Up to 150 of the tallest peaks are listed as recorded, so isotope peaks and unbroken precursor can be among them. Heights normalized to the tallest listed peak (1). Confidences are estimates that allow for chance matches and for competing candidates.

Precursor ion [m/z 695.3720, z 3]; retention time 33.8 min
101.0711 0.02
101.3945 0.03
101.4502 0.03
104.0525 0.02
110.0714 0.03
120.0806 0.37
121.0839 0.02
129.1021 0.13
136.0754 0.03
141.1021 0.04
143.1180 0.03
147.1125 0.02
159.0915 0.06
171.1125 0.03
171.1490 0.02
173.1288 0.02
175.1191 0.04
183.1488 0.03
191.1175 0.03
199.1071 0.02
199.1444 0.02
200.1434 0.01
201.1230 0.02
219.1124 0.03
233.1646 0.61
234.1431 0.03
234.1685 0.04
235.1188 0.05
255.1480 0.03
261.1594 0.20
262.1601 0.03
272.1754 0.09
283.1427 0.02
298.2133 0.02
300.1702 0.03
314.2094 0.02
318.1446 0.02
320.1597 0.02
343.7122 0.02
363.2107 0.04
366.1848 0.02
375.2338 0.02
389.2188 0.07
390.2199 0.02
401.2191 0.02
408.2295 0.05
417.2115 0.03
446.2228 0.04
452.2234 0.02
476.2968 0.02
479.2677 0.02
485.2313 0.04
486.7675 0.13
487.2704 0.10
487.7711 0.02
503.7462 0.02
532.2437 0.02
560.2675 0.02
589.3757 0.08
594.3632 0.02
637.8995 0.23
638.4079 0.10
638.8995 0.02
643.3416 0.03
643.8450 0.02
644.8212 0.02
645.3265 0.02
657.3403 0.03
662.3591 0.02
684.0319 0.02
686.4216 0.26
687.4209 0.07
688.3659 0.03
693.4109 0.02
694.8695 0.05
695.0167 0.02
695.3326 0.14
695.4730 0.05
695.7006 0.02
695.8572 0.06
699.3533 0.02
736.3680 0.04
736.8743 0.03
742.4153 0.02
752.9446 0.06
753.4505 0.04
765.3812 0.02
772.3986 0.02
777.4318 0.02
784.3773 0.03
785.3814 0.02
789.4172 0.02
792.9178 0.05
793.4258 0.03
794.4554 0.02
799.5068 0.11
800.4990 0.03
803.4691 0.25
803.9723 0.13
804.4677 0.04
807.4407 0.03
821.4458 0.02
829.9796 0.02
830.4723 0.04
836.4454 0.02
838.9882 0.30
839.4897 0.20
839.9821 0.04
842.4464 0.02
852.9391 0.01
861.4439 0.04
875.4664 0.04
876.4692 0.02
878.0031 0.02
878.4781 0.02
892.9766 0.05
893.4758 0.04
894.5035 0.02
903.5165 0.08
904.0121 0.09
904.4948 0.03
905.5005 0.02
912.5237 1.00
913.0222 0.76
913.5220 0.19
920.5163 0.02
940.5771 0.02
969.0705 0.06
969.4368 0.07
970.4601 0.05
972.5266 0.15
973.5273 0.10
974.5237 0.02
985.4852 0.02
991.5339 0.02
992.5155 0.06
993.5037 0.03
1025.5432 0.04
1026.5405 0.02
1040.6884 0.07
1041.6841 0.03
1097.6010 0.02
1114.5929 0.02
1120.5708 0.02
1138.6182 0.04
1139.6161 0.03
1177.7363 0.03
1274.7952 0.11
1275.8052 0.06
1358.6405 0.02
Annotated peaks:
m/z 101.0711: immonium Q
m/z 129.1021: y1-H2O
m/z 147.1125: y1
m/z 159.0915: immonium W
m/z 234.1431: y2
m/z 272.1754: a2
m/z 300.1702: b2
m/z 401.2191: b3
m/z 446.2228: y4
m/z 560.2675: y5
m/z 688.3659: y6
m/z 736.3680: y13++
m/z 736.8743: y13++ iso1
m/z 792.9178: y14++
m/z 793.4258: y14++ iso1
m/z 842.4464: y15++
m/z 892.9766: y16++
m/z 893.4758: y16++ iso1
m/z 1114.5929: y10
m/z 1358.6405: y12
Possible peptides:
1) WLTVILDEGQQIKNPDSK, probability 0.90
Modifications: none
Elemental formula: C93H150N24O30
Calculated monoisotopic mass: 2083.0950 Da
Explained intensity: 8%
Bonds covered: 11 of 17
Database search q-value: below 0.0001
From protein: Non-specific serine/threonine protein kinase (Amuc_1769, B2UMN1)
Order taken from the database: W1-L2, D7-E8, G9-I12, P15-D16

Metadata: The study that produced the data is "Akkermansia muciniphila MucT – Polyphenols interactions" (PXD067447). The sample material stems from Akkermansia muciniphila ATCC BAA-835. Experimental condition: strain: MucT (ATCC BAA-835); material: cells; medium: basal medium; treatment: vehicle control; time: 12 h. Enzymatic digestion was performed using trypsin. The mass spectrometer used was Orbitrap Exploris 480, with HCD as the fragmentation method.